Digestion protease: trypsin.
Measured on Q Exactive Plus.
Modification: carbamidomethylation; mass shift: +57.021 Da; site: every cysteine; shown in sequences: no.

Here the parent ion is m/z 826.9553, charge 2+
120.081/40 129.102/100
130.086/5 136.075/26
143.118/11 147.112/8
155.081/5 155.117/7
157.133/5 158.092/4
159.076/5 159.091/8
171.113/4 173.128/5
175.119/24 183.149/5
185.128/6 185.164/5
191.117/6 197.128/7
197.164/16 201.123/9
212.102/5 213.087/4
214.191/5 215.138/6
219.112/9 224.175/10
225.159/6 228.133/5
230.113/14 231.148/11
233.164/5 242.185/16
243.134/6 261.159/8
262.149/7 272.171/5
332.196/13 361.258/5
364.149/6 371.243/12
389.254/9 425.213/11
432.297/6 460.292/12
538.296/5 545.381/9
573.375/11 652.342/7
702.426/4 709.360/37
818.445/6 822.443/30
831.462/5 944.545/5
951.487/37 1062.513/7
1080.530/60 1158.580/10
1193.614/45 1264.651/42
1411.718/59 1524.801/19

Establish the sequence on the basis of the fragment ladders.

The uncharged mass of the precursor at m/z 826.9553 (2+) is 1651.896 Da.

y series | from C-terminus | start H2O + H+ (19.018):
y1 175.119: +156.101 = R
y2 262.149: +87.030 = S
y3 425.213: +163.064 = Y
y4 538.296: +113.083 = L/I
y5 652.342: +114.046 = N
y6 709.360: +57.018 = G
y7 822.443: +113.083 = L/I
y8 951.487: +129.044 = E
y9 1080.530: +129.043 = E
y10 1193.614: +113.084 = L/I
y11 1264.651: +71.037 = A
y12 1411.718: +147.067 = F
y13 1524.801: +113.083 = L/I
From: last y ion; to: whole peptide (MH+); difference: 128.10 = K

We read the b series from the N-terminus, starting from a proton (1.007):
b2 242.185: +241.178 = a gap, perhaps K + L/I
b3 389.254: +147.069 = F
b4 460.292: +71.038 = A
b5 573.375: +113.083 = L/I
b7 831.462: +258.087 = maybe E + E
b8 944.545: +113.083 = L/I

The peptide KLFALEELGNIYSR is the match, with a theoretical mass of 1651.893 Da. The ladders do not distinguish L from I.

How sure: 99%
Assignments: Imm-F = 120.08, Imm-Y = 136.08, internal-LG-CO = 143.12, internal-AL-CO = 157.13, y1-NH3 = 158.09, internal-LG = 171.11, y1 = 175.12, internal-AL = 185.13, internal-FA-CO = 191.12, a2 = 214.19, internal-LE-CO = 215.14, internal-FA = 219.11, b2-H2O = 224.18, b2-NH3 = 225.16, internal-NI = 228.13, internal-LF-CO = 233.16, b2 = 242.19, internal-LE = 243.13, internal-LF = 261.16, y2 = 262.15, internal-LFA = 332.20, a3 = 361.26, b3-H2O = 371.24, b3 = 389.25, y3 = 425.21, a4 = 432.30, b4 = 460.29, y4 = 538.30, a5 = 545.38, b5 = 573.38, y5 = 652.34, y6 = 709.36, parent-NH3++ = 818.45, y7 = 822.44, b7 = 831.46, b8 = 944.55, y8 = 951.49, y9-H2O = 1062.51, y9 = 1080.53, y10 = 1193.61, y11 = 1264.65, y12 = 1411.72, y13 = 1524.80